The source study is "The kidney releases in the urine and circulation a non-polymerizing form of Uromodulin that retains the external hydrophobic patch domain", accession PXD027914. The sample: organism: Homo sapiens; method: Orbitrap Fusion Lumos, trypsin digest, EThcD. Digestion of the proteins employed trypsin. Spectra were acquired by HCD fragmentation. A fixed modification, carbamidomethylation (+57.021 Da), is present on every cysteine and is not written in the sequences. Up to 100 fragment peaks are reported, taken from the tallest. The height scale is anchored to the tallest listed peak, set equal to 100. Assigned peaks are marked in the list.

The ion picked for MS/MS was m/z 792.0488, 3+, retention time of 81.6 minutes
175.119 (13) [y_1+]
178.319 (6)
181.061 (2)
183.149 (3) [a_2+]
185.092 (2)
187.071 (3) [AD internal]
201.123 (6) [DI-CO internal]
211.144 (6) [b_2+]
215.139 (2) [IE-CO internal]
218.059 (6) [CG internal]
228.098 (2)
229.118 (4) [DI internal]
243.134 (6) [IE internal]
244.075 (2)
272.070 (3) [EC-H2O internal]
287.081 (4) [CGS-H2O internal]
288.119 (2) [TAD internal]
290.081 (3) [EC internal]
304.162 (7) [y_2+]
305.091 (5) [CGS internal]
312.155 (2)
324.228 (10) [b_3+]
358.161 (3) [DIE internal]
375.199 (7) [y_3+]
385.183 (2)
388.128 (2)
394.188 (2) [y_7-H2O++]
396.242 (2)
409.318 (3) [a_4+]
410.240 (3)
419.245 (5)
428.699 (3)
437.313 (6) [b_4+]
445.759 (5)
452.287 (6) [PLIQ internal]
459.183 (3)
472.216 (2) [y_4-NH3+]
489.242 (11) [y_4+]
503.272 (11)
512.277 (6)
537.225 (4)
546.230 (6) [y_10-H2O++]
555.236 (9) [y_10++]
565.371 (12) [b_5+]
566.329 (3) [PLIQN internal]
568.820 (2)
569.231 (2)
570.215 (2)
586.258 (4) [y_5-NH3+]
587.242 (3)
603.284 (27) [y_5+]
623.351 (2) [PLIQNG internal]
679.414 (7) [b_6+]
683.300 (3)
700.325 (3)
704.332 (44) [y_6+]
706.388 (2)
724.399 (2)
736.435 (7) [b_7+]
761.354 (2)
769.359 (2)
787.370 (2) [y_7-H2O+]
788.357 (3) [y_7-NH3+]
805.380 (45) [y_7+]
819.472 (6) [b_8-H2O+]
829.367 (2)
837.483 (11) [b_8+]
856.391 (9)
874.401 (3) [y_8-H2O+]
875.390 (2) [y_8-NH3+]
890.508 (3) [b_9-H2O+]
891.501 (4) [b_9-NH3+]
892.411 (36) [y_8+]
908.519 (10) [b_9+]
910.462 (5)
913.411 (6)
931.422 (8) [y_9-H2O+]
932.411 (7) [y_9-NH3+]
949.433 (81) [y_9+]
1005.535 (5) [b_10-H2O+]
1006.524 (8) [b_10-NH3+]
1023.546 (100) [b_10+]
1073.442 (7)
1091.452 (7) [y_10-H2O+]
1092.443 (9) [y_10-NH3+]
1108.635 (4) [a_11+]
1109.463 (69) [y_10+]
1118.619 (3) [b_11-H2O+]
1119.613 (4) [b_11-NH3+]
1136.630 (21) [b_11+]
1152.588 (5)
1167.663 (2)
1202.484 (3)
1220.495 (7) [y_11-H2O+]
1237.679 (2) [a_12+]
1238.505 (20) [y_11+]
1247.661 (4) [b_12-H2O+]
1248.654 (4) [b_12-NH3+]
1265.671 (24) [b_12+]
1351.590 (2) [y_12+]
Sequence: IPLIQNGTADIECGSTTNNAER (low, 50%) or IPLIQNGTADLECGSTTNNAER (low, 50%)
Neutral mass: 2373.125 Da